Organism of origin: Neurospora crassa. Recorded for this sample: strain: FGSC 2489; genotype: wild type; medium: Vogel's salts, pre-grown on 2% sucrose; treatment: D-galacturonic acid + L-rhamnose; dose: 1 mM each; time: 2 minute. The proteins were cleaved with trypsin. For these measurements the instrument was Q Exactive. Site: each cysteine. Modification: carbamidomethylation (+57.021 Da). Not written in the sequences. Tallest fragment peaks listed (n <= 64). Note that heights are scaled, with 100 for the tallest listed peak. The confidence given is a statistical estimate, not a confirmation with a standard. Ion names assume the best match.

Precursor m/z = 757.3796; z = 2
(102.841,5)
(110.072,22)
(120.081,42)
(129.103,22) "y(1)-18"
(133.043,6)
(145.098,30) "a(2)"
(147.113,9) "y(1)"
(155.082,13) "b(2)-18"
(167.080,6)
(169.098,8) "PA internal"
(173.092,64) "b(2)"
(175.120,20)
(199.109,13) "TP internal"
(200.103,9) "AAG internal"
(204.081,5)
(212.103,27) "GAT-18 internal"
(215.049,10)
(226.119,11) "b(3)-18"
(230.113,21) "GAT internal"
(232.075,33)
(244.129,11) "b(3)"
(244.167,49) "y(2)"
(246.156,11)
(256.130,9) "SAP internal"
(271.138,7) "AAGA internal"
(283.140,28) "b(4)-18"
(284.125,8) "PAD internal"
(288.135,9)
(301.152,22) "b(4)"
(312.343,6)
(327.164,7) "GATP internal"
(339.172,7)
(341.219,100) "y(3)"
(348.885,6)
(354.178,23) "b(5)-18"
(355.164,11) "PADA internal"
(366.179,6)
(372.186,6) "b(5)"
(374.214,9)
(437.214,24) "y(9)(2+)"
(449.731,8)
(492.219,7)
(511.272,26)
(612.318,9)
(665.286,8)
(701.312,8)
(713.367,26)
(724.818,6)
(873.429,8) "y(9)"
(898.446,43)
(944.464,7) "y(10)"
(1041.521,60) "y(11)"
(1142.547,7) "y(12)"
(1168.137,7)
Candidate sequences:
* TAAGATPADASTSAPPK [confident]
Modifications: none; Formula: C63H104N18O25; Calculated mass: 1512.7420 Da; Precursor error: +1.7 ppm; Matched intensity: 64%; Cleavages seen: 10 of 16; Protein: DnaJ domain-containing protein (NCU06052, Q7S4Z8); Protein positions: 148-164; Precursor neutral mass: 1512.745 Da; Residues whose order the peaks leave open: T1-A2, D9-A14